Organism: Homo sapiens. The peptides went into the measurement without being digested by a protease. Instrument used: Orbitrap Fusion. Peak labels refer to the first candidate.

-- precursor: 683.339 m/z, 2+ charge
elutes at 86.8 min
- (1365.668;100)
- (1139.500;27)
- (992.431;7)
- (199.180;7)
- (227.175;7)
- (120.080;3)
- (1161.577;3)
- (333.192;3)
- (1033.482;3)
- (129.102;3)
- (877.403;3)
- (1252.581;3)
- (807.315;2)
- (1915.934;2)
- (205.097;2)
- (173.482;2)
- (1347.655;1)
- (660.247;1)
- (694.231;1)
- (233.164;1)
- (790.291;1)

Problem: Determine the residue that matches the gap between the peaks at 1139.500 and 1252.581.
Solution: The peaks are 113.081 apart, matching leucine or isoleucine (L/I) with residue mass 113.084.

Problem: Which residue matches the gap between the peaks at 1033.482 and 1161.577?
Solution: Here the gap is 128.095, a match for lysine (K) with its residue mass of 128.095.

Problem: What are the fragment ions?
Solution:
| m/z | ion |
|---|---|
| 205.097 | y1 |
| 333.192 | y2 |
| 877.403 | y7 |
| 992.431 | y8 |
| 1139.500 | y9 |
| 1252.581 | y10 |
| 227.175 | b2 |
| 1033.482 | b9 |
| 1161.577 | b10 |
| 199.180 | a2 |
| 1365.668 | precursor |
| 120.080 | imm(F) |

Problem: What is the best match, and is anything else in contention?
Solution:
* ILFDSDDNIKW (prob. 0.99)

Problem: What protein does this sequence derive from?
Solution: Transmembrane protein 132B (TMEM132B, Q14DG7), residues 1044 to 1054.

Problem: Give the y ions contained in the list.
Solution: y1, y2, y7, y8, y9 and y10.

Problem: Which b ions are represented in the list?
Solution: b2, b9 and b10.